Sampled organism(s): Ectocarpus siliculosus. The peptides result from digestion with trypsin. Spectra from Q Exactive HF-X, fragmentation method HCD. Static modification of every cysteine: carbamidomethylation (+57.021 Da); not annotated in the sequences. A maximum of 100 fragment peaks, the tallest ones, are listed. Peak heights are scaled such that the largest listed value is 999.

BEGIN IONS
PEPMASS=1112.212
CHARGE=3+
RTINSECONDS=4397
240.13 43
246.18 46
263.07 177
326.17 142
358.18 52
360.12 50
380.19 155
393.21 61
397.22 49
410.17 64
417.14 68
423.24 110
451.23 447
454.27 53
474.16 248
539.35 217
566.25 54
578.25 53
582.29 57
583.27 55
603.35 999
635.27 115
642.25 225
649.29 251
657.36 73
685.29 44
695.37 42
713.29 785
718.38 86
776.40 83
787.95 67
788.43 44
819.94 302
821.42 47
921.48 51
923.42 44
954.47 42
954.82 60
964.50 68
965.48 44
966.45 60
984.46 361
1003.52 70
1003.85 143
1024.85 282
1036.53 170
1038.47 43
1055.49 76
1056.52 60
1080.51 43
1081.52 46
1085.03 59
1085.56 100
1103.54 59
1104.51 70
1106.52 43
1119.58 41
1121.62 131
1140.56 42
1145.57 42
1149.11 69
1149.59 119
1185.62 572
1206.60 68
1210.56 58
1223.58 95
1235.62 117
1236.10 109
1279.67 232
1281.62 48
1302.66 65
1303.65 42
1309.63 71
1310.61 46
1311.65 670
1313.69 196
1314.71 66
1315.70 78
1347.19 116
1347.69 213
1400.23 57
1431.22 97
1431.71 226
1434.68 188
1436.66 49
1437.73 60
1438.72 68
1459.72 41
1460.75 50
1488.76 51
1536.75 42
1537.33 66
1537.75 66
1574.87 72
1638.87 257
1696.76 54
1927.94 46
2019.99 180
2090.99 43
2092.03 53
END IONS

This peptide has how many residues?
The peptide has 33 residues.

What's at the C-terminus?
K (lysine).

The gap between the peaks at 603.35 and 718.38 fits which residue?
A gap of 115.03 fits aspartate (D), residue mass 115.03.

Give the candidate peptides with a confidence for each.
M(+15.99)DPGGPAAPLDQGALSSDPEVKPEAAVDPLM(+15.99)VK (confidence 99%)

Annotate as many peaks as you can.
{"603.35": "y5", "713.29": "b8", "1311.65": "y25++", "1185.62": "y11", "451.23": "internal PGGPAA", "819.94": "y15++", "1024.85": "y31+++", "1638.87": "y15", "649.29": "b8-CH4SO", "474.16": "b5", "1279.67": "y25-CH4SO++", "1431.71": "y28++ M+1", "642.25": "b7", "539.35": "y5-CH4SO", "1347.69": "y26++ M+1", "263.07": "b2", "380.19": "internal PGGPA", "326.17": "internal PLD", "1121.62": "y11-CH4SO", "1347.19": "y26++", "1431.22": "y28++", "718.38": "y6", "657.36": "y12++", "1574.87": "y15-CH4SO", "1149.11": "y22++", "1206.60": "y23++", "964.50": "y18++", "417.14": "b4", "787.95": "y15-CH4SO++", "1302.66": "y25-H2O++", "410.17": "b5-CH4SO", "393.21": "y3", "582.29": "internal PLDQGA", "583.27": "internal PEAAVD", "1696.76": "b18", "578.25": "b7-CH4SO", "358.18": "internal PLM(+15.99)", "360.12": "b3", "246.18": "y2", "1927.94": "y18", "923.42": "b10", "685.29": "a8", "1038.47": "b11", "240.13": "internal PAA", "1106.52": "prec-NH3+++", "1140.56": "y22-NH3++", "1536.75": "y31++", "1459.72": "y29++"}